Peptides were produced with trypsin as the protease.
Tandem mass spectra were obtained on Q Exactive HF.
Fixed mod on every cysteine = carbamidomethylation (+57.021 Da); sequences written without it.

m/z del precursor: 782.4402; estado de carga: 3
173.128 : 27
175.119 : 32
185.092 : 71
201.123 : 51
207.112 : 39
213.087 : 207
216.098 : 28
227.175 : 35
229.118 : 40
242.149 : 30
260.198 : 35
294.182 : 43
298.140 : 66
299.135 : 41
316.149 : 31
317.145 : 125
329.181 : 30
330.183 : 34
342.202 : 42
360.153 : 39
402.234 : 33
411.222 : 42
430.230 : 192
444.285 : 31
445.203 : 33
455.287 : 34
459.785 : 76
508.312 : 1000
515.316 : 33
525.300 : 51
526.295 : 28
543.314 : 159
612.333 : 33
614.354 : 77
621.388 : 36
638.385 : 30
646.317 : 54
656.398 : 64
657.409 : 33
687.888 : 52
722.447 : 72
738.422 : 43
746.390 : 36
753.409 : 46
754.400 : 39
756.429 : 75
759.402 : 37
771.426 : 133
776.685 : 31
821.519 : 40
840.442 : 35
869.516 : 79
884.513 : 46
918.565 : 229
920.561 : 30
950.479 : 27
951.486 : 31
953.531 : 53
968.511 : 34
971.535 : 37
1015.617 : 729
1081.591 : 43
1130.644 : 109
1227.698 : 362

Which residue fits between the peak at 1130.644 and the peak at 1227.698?
Observed 97.054, residue mass 97.053, matched to proline (P).

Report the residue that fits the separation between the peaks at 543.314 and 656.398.
Here the gap is 113.084, a match for leucine or isoleucine (L/I) with its residue mass of 113.084.

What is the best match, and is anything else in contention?
TSQIILDLSFPDPPVTFTLIK (confidence 99%)

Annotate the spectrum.
y2 (260.198) | y6 (722.447) | y7 (821.519) | y8 (918.565) | y8^2 (459.785) | y9 (1015.617) | y9^2 (508.312) | y10 (1130.644) | y11 (1227.698) | y11^2 (614.354) | y12^2 (687.888) | b3 (317.145) | b4 (430.230) | b5 (543.314) | b6 (656.398) | b7 (771.426) | b8 (884.513) | b9 (971.535) | b3-H2O (299.135) | b5-H2O (525.300) | b6-H2O (638.385) | b7-H2O (753.409) | b7-NH3 (754.400) | b9-H2O (953.531) | a4 (402.234) | a5 (515.316) | int(LS-CO) (173.128) | int(PD-CO) (185.092) | int(LS) (201.123) | int(PD) (213.087) | int(SQ) (216.098) | int(II) (227.175) | int(LD) (229.118) | int(QI) (242.149) | int(PPV) (294.182) | int(DLS-H2O) (298.140) | int(DLS) (316.149) | int(SQI) (329.181) | int(ILD) (342.202) | int(FPD) (360.153) | int(IILD) (455.287)

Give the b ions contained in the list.
b3, b4, b5, b6, b7, b8 and b9.